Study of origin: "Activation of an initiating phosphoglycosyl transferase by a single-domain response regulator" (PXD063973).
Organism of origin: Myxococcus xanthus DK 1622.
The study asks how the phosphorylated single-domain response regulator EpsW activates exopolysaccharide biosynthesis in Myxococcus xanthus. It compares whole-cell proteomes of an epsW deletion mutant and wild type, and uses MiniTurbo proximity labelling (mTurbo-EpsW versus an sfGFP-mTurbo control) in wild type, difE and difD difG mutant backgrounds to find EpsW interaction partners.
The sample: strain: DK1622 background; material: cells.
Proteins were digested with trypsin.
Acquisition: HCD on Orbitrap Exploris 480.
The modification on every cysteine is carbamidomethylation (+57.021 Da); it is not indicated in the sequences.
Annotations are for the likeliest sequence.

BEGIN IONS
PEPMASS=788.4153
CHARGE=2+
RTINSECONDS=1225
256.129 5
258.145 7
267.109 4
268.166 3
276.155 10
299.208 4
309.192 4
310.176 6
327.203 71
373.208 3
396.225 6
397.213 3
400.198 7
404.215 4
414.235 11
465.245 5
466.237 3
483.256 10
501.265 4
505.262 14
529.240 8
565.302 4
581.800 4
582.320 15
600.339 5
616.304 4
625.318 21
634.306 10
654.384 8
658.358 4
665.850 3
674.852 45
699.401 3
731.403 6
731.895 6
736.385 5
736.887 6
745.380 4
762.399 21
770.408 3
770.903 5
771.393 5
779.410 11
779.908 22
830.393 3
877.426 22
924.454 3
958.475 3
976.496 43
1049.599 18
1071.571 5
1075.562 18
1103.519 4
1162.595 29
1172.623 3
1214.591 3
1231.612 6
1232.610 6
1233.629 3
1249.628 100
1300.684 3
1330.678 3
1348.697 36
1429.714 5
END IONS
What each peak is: 1249.63 y11, 327.20 b3, 674.85 y12(2+), 976.50 y8, 1348.70 y12, 1162.60 y10, 877.43 y7, 779.91 precursor-NH3(2+), 625.32 y11(2+), 762.40 y6, 1075.56 y9, 582.32 b6-H2O, 505.26 y4, 779.41 precursor-H2O(2+), 414.24 b4, 483.26 b5-H2O, 276.16 y2, 634.31 y5, 258.15 y2-H2O, 1232.61 y11-NH3, 1231.61 y11-H2O, 396.23 b4-H2O, 310.18 b3-NH3, 600.34 b6, 1429.71 b13, 1071.57 b10, 404.22 y3, 299.21 a3, 309.19 b3-H2O, 581.80 y10(2+), 501.27 b5, 745.38 y6-NH3, 1300.68 b12, 665.85 y12-H2O(2+), 958.48 y8-H2O, 1172.62 b11, 1330.68 y12-H2O, 397.21 b4-NH3, 699.40 b7, 373.21 int(VSSV)
Peptide call: NLVSSVVDKETQEK 99%
Modified residues: none
Formula: C66H114N18O26
Theoretical neutral mass: 1574.8152 Da
Explained intensity: 83%
Backbone bonds with an ion: 12 of 13
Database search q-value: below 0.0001
Order taken from the database: N1-L2